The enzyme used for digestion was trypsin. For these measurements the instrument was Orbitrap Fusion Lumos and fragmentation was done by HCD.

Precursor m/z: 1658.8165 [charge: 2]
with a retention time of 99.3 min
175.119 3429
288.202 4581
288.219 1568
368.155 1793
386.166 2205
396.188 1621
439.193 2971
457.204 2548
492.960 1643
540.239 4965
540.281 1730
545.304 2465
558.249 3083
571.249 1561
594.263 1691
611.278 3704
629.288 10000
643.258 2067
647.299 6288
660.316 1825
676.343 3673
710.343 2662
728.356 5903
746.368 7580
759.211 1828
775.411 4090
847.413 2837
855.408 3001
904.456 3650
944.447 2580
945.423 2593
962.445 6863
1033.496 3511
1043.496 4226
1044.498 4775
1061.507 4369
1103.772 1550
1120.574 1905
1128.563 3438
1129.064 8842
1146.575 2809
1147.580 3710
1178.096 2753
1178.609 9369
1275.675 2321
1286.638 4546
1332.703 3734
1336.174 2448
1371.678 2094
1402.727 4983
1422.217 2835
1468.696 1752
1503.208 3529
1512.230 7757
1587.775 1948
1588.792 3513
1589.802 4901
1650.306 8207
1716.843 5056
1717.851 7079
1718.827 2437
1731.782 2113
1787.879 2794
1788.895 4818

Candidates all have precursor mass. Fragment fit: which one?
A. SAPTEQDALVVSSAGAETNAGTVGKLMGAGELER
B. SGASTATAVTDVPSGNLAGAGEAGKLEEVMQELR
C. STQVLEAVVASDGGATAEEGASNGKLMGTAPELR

Option: B; peptide: SGASTATAVTDVPSGNLAGAGEAGKLEEVMQELR. Ion matches (b and y): 1 for A, 19 for B and 2 for C.

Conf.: 99%
What each peak is: b8-H2O 629.288, y22 2+ M+1 1129.064, precursor-NH3 2+ 1650.306, b9 746.368, y16 M+1 1717.851, b11 962.445, b8 647.299, b9-H2O 728.356, y16 1716.843, y12 1402.727, y14 M+1 1589.802, y17 M+1 1788.895, b12-H2O M+1 1044.498, y2 288.202, b12 1061.507, b12-H2O 1043.496, y6 775.411, y9 M+1 1147.580, y5 676.343, y7 904.456, y14 1588.792, y8 1033.496, y22 2+ 1128.563, y1 175.119, b7-H2O 558.249, b10 847.413, y9 1146.575, y17 1787.879, y23 2+ 1178.096, b6-H2O 457.204, y4 545.304, b5-H2O 386.166